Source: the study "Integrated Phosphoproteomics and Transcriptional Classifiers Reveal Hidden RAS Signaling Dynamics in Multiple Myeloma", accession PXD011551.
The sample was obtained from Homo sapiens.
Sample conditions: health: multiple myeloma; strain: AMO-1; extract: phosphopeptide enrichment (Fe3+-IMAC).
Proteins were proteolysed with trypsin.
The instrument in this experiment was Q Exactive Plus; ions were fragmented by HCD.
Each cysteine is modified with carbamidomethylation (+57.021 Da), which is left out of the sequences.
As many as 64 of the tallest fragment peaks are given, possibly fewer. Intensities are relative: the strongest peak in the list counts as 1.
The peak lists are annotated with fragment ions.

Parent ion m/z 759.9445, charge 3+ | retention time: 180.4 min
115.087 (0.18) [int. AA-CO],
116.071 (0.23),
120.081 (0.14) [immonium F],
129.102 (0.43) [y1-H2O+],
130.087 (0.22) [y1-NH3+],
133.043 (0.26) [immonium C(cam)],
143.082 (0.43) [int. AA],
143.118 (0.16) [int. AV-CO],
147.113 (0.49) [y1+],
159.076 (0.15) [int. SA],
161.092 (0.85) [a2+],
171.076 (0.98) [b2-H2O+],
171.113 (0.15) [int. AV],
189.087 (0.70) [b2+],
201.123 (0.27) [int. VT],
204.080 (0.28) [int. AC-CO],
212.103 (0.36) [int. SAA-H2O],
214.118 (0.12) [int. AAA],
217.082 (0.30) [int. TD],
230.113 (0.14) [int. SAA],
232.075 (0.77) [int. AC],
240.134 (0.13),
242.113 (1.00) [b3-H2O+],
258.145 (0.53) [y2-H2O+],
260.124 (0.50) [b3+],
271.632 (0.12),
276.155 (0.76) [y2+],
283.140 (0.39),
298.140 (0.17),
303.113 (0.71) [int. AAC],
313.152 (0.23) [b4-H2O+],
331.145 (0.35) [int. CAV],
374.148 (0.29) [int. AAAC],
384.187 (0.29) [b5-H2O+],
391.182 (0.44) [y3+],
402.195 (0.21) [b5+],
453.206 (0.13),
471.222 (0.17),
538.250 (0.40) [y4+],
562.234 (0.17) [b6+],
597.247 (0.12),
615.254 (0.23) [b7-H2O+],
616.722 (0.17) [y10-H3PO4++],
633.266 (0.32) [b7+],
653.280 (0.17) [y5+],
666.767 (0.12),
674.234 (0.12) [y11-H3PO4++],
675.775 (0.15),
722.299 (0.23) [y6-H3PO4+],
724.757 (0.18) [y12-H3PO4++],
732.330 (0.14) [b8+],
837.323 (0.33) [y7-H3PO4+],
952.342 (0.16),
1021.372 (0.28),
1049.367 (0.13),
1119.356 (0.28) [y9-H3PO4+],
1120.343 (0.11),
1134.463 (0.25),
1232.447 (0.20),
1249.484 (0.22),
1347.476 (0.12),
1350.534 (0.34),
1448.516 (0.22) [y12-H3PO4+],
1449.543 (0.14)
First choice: TSAAACAVTDLS[+79.9663]DDS[+79.9663]DFDEK (firm)
Modified residues: phosphorylation on S12 and phosphorylation on S15
Monoisotopic mass: 2276.8069 Da
Error: +2.1 ppm
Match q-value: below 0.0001
Protein's organism: Homo sapiens
Measured neutral mass: 2276.812 Da
Order not shown by the fragments: T1-S2, T9-S15